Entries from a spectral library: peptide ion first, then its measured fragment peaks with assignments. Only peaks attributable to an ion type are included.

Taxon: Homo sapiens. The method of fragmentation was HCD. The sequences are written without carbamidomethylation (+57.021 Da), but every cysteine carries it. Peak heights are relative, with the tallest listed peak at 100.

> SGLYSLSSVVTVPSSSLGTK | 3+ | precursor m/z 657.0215
[136.076,10] = imm(Y), [145.061,2] = b2, [185.092,2] = internal PS, [201.123,8] = y4-NH3²⁺, [230.150,1] = a3
[258.144,14] = b3, [284.160,1] = internal VPS, [305.182,6] = y3, [379.705,1] = y8-H2O²⁺, [388.711,32] = y8²⁺
[393.212,4] = a4, [418.266,4] = y4, [421.209,3] = b4, [505.299,2] = y5, [508.240,3] = b5
[592.328,4] = y6, [603.313,3] = b6-H2O, [621.321,3] = b6, [679.362,11] = y7, [690.344,2] = b7-H2O
[758.403,7] = y8-H2O, [759.380,6] = y8-NH3, [776.414,100] = y8, [875.483,6] = y9, [876.452,7] = b9-H2O
[894.455,2] = b9, [976.530,12] = y10, [1075.596,5] = y11, [1076.570,2] = b11-H2O, [1077.576,2] = b11-H2O isotope
Reliability: 99%

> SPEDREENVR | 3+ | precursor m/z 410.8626
[157.098,15] = a2, [175.120,6] = y1, [185.093,6] = b2, [199.108,3] = internal PE-CO, [227.104,2] = internal PE
[274.188,2] = y2, [381.852,100] = y9³⁺, [388.232,6] = y3, [401.713,12] = y6²⁺, [404.859,3] = prec-H2O³⁺
[459.227,30] = y7²⁺, [514.743,18] = y8-H2O²⁺, [517.275,3] = y4, [523.749,90] = y8²⁺, [563.763,3] = y9-NH3²⁺
[572.275,48] = y9²⁺, [646.318,3] = y5
Reliability: 99%

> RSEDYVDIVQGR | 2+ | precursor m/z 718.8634
[112.087,3] = imm(R-NH3), [136.076,9] = imm(Y), [157.109,7] = y1-H2O, [158.093,6] = y1-NH3, [175.120,18] = y1
[227.115,3] = b2-NH3, [232.141,3] = y2, [244.141,3] = b2, [343.172,11] = y3-NH3, [360.200,3] = y3
[373.185,13] = b3, [459.270,6] = y4, [471.185,15] = b4-NH3, [488.211,100] = b4, [489.735,3] = b8²⁺
[572.354,95] = y5, [651.272,7] = b5, [687.390,11] = y6, [709.859,21] = prec-H2O²⁺, [710.350,98] = prec-NH3²⁺
[750.348,6] = b6, [848.342,13] = b7-NH3, [865.371,94] = b7, [949.513,79] = y8, [978.459,19] = b8
[1046.528,3] = y9-H2O, [1064.537,12] = y9, [1077.526,16] = b9, [1193.590,8] = y10, [1205.594,8] = b10
[1262.614,6] = b11, [1280.629,19] = y11
Reliability: 99%